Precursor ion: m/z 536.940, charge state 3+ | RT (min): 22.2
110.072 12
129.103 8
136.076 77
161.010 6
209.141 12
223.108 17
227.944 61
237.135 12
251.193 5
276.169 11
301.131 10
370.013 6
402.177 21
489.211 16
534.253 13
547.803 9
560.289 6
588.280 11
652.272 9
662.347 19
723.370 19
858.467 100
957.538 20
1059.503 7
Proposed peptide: YSTYHVPVKEETR
Confidence: almost certain
Modifications: none
Chemical formula: C72H109N19O23
Theoretical neutral mass: 1607.7944 Da
Bonds covered: 7 of 12
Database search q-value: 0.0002
Measured neutral mass: 1607.798 Da
Explained peaks: 110.072 = imm. H, 136.076 = imm. Y, 209.141 = internal HV-CO, 223.108 = a_2, 237.135 = internal HV, 276.169 = y_2, 301.131 = internal YH, 402.177 = internal TYH, 489.211 = internal STYH, 534.253 = y_4, 547.803 = y_9^2+, 652.272 = b_5, 662.347 = y_5, 723.370 = y_12^2+, 858.467 = y_7, 957.538 = y_8

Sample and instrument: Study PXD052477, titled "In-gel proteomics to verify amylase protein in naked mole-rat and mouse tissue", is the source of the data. Species in the dataset: Mus musculus and Heterocephalus glaber. The sample: extract: in-gel tryptic digest. The sample was digested using trypsin. Instrument = Orbitrap Exploris 480; fragmentation = HCD.